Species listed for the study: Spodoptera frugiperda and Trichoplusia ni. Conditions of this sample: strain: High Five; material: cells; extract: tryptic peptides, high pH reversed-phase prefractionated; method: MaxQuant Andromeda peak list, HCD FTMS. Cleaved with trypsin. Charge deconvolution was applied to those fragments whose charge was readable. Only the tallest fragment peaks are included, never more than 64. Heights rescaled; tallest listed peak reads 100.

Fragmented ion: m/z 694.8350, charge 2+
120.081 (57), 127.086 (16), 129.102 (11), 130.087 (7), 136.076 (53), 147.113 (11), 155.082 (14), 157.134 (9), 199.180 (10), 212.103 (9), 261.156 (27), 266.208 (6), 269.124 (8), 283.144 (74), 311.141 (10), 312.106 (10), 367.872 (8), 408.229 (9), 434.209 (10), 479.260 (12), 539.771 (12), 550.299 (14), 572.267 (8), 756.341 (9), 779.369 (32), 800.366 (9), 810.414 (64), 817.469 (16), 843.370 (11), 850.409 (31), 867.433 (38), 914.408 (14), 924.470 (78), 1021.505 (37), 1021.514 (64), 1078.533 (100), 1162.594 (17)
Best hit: FYGPGGPYAAFGGK
How sure: confident, 99%
Modifications: none | Theoretical neutral mass: 1387.6561 Da | Intensity explained: 78% | Cleavages seen: 10 of 13 | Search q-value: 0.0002 | Observed mass: 1387.655 Da | Order not fixed by the main ion series: F1-Y2, P7-Y8
Peak identities:
ion	m/z
y1	147.113
y3	261.156
y4	408.229
y5	479.260
y6	550.299
y8	810.414
y9	867.433
y10	924.470
y11	1021.514
y12	1078.533
y12(2+)	539.771
b2	311.141
y1-18	129.102
y1-17	130.087
y9-17	850.409
a2	283.144
internal GP-28	127.086
internal GP	155.082
internal GPG	212.103
internal GPGG	269.124
Imm-F	120.081
Imm-Y	136.076